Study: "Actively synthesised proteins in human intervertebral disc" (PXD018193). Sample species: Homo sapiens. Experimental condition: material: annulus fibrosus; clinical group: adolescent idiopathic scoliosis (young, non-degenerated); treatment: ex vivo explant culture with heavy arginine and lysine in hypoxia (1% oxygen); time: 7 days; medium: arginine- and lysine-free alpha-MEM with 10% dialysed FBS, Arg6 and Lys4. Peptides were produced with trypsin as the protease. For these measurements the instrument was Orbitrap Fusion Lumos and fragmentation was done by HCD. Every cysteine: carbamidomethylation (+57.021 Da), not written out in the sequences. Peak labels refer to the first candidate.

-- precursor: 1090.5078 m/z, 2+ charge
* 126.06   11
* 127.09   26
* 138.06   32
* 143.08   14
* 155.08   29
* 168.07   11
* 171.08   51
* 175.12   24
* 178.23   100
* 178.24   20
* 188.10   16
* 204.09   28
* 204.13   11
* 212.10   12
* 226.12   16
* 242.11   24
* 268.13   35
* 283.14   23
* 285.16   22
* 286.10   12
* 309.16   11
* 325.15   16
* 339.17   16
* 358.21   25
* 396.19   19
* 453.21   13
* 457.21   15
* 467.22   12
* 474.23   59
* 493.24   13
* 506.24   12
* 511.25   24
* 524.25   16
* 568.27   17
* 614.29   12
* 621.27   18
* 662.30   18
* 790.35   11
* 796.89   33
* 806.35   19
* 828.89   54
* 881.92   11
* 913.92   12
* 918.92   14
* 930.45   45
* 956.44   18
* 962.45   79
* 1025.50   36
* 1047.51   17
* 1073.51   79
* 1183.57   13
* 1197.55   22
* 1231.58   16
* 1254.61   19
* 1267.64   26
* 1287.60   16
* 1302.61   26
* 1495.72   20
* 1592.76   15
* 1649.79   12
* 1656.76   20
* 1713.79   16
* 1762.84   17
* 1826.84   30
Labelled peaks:
175.12: y(1) +R
474.23: y(4) +P[Oxidation]GE
662.30: y(6) +GM
790.35: y(7) +Q
1073.51: y(10) +P[Oxidation]GL
1231.58: y(12) +GT
1302.61: y(13) +A
1656.76: y(17)
828.89: y(17)++
1713.79: y(18) +G
1826.84: y(19) +P[Oxidation]
913.92: y(19)++
962.45: y(20)++ +P
467.22: b(6)
524.25: b(7) +G
457.21: y(4)-NH3
506.24: b(7)-H2O
226.12: internal AGP
242.11: internal P[Oxidation]GA
268.13: internal GPP[Oxidation]
325.15: internal GPP[Oxidation]G
339.17: internal AGPP[Oxidation]
Leading candidate: GAAGPP[Oxidation]GP[Oxidation]P[Oxidation]GAAGTP[Oxidation]GLQGMP[Oxidation]GER
ID confidence: 40%
Could also be: another sequence or form (60%)
Observed mass: 2179.001 Da